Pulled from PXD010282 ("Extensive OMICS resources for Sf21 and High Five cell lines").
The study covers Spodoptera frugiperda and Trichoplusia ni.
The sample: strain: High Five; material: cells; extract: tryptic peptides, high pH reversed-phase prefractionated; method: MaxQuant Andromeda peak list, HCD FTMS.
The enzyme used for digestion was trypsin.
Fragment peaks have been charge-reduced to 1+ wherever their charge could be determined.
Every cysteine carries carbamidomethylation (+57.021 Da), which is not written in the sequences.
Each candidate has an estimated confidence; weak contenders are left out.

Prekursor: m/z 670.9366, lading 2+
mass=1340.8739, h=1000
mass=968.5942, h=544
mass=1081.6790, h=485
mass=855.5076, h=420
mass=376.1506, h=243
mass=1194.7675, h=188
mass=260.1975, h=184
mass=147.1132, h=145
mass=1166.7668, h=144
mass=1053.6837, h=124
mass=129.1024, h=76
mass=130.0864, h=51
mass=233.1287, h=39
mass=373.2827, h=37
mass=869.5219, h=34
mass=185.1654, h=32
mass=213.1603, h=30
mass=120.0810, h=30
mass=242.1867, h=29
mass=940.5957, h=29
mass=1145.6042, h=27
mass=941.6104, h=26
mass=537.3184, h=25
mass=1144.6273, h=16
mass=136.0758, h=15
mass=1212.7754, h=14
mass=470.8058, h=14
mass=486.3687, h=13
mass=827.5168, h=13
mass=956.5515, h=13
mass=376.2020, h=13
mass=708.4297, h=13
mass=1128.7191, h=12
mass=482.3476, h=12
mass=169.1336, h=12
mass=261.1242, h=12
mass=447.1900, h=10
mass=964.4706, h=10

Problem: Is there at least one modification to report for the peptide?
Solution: No modification to report.

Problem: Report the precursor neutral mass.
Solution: The value is 1339.859 Da, the product of (m/z − 1.00728) and 2.

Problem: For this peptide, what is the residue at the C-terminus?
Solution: That is lysine (K).

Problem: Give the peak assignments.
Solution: 120.0810 = Imm-F, 129.1024 = y1-H2O, 130.0864 = y1-NH3, 147.1132 = y1, 185.1654 = a2, 213.1603 = b2, 242.1867 = y2-H2O, 260.1975 = y2, 373.2827 = y3, 482.3476 = b4, 486.3687 = y4, 827.5168 = a7, 855.5076 = b7, 940.5957 = a8, 968.5942 = b8, 1053.6837 = a9, 1081.6790 = b9, 1128.7191 = y9, 1166.7668 = a10, 1194.7675 = b10, 1340.8739 = precursor

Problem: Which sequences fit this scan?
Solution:
- VLLRFPEIILK | 99%

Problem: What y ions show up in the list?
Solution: y1, y2, y3, y4 and y9.